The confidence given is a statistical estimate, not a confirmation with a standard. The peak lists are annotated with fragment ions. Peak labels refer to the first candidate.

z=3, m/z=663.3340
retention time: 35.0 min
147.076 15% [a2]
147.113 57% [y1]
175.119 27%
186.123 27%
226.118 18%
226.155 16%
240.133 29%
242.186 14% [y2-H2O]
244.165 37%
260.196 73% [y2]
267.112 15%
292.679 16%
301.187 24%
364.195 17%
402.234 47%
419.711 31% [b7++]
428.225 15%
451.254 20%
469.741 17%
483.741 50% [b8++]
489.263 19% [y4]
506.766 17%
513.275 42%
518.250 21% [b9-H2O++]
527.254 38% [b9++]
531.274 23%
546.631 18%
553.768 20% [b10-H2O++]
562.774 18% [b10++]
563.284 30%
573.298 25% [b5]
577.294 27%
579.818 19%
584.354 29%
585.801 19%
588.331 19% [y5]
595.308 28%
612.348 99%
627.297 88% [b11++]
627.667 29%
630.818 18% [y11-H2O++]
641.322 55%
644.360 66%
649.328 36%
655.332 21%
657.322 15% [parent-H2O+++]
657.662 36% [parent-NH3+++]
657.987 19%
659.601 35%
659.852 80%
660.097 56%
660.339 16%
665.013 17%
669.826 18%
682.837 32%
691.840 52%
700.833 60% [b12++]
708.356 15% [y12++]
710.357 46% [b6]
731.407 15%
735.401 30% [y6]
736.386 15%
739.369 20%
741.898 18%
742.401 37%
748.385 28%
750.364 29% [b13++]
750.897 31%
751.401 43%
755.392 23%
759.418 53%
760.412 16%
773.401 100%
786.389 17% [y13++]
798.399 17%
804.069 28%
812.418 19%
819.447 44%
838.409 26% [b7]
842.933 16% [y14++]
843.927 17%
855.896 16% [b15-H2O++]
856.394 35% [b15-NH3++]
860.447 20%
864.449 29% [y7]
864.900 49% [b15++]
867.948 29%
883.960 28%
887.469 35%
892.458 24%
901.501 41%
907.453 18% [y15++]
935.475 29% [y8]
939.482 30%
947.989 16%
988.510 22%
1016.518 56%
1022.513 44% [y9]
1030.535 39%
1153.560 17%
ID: SSEIRHQQSAEFVNDLK
Confidence in the match: secure, 99%
Alternatives: none
Modifications: none | Molecular formula: C84H134N26O30 | Calculated monoisotopic mass: 1986.9759 Da | Precursor mass error: +2.1 ppm | Intensity explained: 33% | Bonds covered: 14 of 16 | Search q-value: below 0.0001 | Taxon: Mus musculus | Precursor neutral mass: 1986.980 Da | Stretches of unproven order: N14-D15

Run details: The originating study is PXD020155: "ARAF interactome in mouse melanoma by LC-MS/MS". The sample under study is from Mus musculus. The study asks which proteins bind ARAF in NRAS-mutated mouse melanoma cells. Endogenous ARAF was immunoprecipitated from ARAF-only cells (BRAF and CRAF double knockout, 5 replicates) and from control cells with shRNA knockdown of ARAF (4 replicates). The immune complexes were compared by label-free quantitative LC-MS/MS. Conditions of this sample: strain: NRAS-mutated mouse melanoma cells; material: cultured melanoma cells; medium: HAM F-12 with 10% fetal bovine serum; extract: anti-ARAF immunoprecipitation, on-bead tryptic digest. The sample was digested using trypsin. The spectra come from Q Exactive HF-X, and fragmentation was by HCD.